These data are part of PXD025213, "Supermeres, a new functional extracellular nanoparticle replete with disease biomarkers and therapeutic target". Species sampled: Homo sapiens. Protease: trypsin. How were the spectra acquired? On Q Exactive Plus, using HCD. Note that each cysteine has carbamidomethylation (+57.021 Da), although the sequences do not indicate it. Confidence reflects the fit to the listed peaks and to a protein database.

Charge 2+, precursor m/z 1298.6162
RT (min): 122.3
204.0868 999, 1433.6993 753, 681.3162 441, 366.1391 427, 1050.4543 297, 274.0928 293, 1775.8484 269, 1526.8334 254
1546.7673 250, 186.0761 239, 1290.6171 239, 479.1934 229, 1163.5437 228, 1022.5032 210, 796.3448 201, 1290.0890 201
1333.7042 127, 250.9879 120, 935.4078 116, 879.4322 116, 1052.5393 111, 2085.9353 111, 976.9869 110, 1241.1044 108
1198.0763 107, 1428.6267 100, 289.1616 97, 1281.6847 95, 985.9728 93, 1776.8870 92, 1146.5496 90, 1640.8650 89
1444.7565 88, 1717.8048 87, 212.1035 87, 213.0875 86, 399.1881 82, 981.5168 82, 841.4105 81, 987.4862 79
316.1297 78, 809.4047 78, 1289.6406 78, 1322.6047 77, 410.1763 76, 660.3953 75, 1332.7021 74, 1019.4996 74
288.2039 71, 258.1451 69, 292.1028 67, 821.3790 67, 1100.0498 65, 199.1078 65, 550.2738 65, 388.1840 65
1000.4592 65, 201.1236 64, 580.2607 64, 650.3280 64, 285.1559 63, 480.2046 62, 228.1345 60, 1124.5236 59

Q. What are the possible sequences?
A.
#1 DSPVIDGHNDLPWQLLDMFNNR - 99%

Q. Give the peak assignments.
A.
mz,ion
289.1616,y2
399.1881,b4
550.2738,y4
681.3162,y5
796.3448,y6
821.3790,b8
879.4322,y14-H2O 2+
935.4078,b9
1022.5032,y8
1050.4543,b10
1163.5437,b11
1241.1044,y21 2+
1290.0890,prec-NH3 2+
1428.6267,b13-H2O
1433.6993,y11
1546.7673,y12
1775.8484,y14

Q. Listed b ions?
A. b4, b8, b9, b10 and b11.

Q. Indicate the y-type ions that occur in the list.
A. y2, y4, y5, y6, y8, y11, y12, y14 and y21.

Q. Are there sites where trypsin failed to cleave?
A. None were missed.